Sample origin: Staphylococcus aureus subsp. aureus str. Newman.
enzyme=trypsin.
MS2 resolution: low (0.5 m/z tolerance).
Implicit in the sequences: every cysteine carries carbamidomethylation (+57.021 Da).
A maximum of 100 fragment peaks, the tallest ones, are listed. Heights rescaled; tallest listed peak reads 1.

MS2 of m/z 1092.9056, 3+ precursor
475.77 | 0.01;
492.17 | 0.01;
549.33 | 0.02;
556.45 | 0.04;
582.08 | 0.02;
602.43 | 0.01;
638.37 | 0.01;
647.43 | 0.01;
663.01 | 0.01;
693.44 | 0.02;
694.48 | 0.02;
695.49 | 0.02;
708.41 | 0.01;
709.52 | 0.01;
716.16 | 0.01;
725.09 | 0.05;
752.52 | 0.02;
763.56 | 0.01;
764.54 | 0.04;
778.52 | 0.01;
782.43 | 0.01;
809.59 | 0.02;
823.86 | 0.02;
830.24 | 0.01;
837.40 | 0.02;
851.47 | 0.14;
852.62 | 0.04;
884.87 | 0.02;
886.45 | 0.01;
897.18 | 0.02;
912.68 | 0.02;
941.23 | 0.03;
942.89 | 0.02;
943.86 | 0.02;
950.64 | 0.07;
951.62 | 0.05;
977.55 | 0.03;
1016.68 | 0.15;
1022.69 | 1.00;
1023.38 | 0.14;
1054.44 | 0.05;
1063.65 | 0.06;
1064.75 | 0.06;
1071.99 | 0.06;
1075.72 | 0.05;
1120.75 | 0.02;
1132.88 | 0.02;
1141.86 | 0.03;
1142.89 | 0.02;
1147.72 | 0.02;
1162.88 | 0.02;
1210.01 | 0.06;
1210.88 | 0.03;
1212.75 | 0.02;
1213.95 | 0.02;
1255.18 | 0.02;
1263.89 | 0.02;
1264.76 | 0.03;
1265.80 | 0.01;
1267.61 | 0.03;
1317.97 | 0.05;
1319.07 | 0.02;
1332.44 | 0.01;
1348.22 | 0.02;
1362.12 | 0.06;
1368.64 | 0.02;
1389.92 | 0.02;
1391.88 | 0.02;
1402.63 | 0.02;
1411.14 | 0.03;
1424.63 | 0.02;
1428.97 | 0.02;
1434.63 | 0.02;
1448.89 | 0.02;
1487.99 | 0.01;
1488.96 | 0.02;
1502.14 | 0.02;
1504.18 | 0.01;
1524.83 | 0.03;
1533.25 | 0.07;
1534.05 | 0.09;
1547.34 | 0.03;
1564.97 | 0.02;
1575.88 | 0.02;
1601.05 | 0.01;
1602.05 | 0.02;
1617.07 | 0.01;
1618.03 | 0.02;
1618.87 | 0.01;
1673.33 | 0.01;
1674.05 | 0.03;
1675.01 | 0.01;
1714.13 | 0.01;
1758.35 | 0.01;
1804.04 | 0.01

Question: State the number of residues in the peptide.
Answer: The peptide has 29 residues.

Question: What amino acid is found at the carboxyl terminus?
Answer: Arginine (R).

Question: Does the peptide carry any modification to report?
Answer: Yes. Modification entry: a heavy SILAC label on R29.

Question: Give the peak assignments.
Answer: 556.45 = y(5), 693.44 = y(6), 764.54 = y(7), 851.47 = y(8), 950.64 = y(9), 1063.65 = y(10), 1162.88 = y(11), 1391.88 = y(13), 1448.89 = y(14), 725.09 = y(14)++, 1210.01 = y(22)++, 1317.97 = y(24)++, 1022.69 = y(27)+++, 1075.72 = y(20)-H2O++, 1016.68 = y(27)-H2O+++ or y(27)-NH3+++, 852.62 = y(8) isotope, 951.62 = y(9) isotope

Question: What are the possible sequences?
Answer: VIPFWTDHISQYLLDGQTVLVSAHGNSIR[Label:13C(6)15N(4)] (confidence 0.99)

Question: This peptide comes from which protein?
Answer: 2,3-bisphosphoglycerate-dependent phosphoglycerate mutase (gpmA, A6QJQ5), residues 159 to 187.

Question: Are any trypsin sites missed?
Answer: Zero.

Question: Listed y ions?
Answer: y5, y6, y7, y8, y9, y10, y11, y13, y14, y22, y24 and y27.

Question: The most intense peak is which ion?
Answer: Identity of m/z 1022.69: y(27)+++ - the last 27 residues (PFWTDHISQYLLDGQTVLVSAHGNSIR), charge 3+.